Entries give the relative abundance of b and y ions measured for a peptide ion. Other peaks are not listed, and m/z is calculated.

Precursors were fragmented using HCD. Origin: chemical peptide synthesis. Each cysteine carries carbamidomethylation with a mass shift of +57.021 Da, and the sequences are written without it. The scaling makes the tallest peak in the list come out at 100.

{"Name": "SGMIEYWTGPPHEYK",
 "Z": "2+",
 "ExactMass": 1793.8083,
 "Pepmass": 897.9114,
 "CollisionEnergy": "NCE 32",
 "peaks": {"145.061": [2, "b2"], "147.113": [11, "y1"], "276.101": [97, "b3"], "310.176": [22, "y2"], "389.185": [32, "b4"], "439.219": [9, "y3"], "518.228": [48, "b5"], "557.769": [2, "y9++"], "576.278": [16, "y4"], "639.301": [3, "y10++"], "673.330": [29, "y5"], "681.291": [22, "b6"], "703.822": [1, "y11++"], "760.364": [3, "y12++"], "770.383": [94, "y6"], "825.885": [1, "y13++"], "827.405": [100, "y7"], "867.371": [7, "b7"], "928.452": [98, "y8"], "968.418": [21, "b8"], "1114.532": [78, "y9"], "1277.595": [62, "y10"], "1356.604": [3, "b12"], "1406.638": [46, "y11"], "1485.647": [2, "b13"], "1519.722": [7, "y12"]}}

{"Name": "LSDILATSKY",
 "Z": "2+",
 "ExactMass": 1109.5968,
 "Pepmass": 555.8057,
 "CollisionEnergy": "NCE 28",
 "peaks": {"182.081": [27, "y1"], "201.123": [51, "b2"], "310.176": [14, "y2"], "316.150": [78, "b3"], "397.208": [19, "y3"], "429.234": [44, "b4"], "465.269": [2, "b9++"], "498.256": [37, "y4"], "499.264": [7, "y9++"], "542.318": [13, "b5"], "569.293": [83, "y5"], "613.356": [7, "b6"], "682.377": [100, "y6"], "714.403": [3, "b7"], "795.461": [25, "y7"], "801.435": [2, "b8"], "910.488": [81, "y8"], "929.530": [4, "b9"], "997.520": [63, "y9"]}}

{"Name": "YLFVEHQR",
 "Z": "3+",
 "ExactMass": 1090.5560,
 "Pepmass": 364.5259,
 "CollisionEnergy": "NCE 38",
 "peaks": {"175.119": [59, "y1"], "220.622": [27, "y3++"], "277.155": [2, "b2"], "285.143": [4, "y4++"], "303.178": [42, "y2"], "334.677": [8, "y5++"], "440.236": [85, "y3"], "569.279": [100, "y4"], "652.334": [1, "b5"], "668.347": [59, "y5"], "815.416": [16, "y6"]}}

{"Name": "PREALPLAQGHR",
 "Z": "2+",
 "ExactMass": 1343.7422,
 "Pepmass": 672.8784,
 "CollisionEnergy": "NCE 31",
 "peaks": {"175.119": [51, "y1"], "254.161": [21, "b2"], "369.199": [3, "y3"], "383.204": [5, "b3"], "454.241": [4, "b4"], "497.258": [3, "y4"], "567.325": [11, "b5"], "585.823": [6, "b11++"], "624.352": [9, "y11++"], "664.378": [100, "b6"], "778.432": [35, "y7"], "848.499": [4, "b8"], "891.516": [7, "y8"], "962.553": [11, "y9"], "976.557": [5, "b9"], "1033.579": [7, "b10"], "1091.596": [28, "y10"], "1170.638": [29, "b11"]}}

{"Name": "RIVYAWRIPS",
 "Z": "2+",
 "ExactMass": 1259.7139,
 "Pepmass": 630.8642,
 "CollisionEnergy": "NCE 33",
 "peaks": {"203.103": [54, "y2"], "270.192": [4, "b2"], "316.187": [5, "y3"], "369.261": [5, "b3"], "395.224": [5, "b6++"], "472.288": [3, "y4"], "473.275": [100, "b7++"], "529.817": [19, "b8++"], "532.324": [6, "b4"], "578.343": [12, "b9++"], "603.361": [22, "b5"], "658.367": [4, "y5"], "729.404": [7, "y6"], "789.441": [9, "b6"], "892.468": [11, "y7"], "991.536": [15, "y8"], "1104.620": [15, "y9"]}}

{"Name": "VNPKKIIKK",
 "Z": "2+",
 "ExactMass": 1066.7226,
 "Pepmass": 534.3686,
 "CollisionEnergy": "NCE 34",
 "peaks": {"147.113": [42, "y1"], "214.119": [41, "b2"], "275.208": [23, "y2"], "379.287": [6, "y6++"], "388.292": [9, "y3"], "427.813": [100, "y7++"], "461.316": [7, "b8++"], "484.834": [30, "y8++"], "501.376": [9, "y4"], "567.361": [4, "b5"], "629.471": [27, "y5"], "680.445": [9, "b6"], "757.566": [14, "y6"], "793.529": [9, "b7"], "854.619": [96, "y7"]}}